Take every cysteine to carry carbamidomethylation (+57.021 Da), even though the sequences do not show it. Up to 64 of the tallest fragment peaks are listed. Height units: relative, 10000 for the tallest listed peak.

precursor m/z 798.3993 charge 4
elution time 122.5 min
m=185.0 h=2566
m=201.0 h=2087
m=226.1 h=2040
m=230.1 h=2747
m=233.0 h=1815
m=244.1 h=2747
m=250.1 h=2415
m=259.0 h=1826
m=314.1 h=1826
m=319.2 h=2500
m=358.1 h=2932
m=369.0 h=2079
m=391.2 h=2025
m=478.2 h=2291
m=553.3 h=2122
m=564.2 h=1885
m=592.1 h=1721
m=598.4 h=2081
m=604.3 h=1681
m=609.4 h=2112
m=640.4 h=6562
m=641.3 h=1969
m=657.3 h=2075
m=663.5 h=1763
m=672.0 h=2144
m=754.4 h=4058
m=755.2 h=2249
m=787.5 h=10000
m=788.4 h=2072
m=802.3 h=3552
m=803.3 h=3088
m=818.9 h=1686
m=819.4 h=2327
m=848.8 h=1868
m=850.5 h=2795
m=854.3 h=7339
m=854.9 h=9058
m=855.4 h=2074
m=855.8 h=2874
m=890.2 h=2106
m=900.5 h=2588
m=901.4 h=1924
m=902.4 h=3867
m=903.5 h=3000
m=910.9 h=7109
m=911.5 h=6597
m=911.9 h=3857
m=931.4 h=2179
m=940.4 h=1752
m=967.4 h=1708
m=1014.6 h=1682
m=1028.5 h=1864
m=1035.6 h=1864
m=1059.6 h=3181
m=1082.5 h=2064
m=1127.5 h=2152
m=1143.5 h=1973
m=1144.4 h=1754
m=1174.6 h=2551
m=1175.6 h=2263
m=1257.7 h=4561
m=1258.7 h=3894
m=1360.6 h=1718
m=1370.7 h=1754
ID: KDPEGLFLQDNIIAEFSVDEKGHMSATAK
Confidence: 99%
Alternatives: none found
Theoretical neutral mass: 3189.5652 Da; Share of listed intensity explained: 46%; Cleavages seen: 16 of 28; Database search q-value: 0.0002; From protein: Retinol-binding protein 4 (Rbp4, Q00724); Protein positions: 48-76; Species: Mus musculus; Order not fixed by the main ion series: K1-D2, P3-L6, S17-V18, E20-K21, G22-A26, T27-K29
Annotation:
- 787.5: b7
- 854.3: y16 2+
- 910.9: y17 2+
- 640.4: b6
- 1257.7: b11
- 754.4: y14 2+
- 1258.7: b11 isotope
- 802.3: y8
- 1059.6: y10
- 244.1: b2
- 900.5: b8
- 1174.6: y11
- 319.2: y3
- 819.4: y15 2+
- 1175.6: y11 isotope
- 788.4: b7 isotope
- 226.1: b2-H2O
- 1143.5: b10
- 641.3: b6 isotope
- 901.4: b8 isotope
- 1028.5: b9
- 1144.4: b10 isotope
- 1370.7: b12
- 1360.6: y13
- 967.4: y18 2+

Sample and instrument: The sample was taken from Mus musculus. Protease used: trypsin. Fragment tolerance: 0.5 m/z.